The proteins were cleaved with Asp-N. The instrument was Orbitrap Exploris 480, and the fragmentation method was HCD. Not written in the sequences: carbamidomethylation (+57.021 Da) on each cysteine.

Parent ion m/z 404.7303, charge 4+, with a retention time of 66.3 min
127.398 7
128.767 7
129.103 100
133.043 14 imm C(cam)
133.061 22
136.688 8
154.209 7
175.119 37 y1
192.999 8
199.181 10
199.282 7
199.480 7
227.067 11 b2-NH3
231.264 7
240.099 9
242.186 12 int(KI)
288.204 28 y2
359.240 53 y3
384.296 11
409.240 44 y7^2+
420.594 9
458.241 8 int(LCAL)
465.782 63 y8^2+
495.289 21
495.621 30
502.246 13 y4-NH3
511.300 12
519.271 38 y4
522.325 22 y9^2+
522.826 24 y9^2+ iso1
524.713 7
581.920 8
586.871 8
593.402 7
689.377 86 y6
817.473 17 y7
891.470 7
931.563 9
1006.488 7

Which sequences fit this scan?
- DQNSKILKGLCALR, 0.99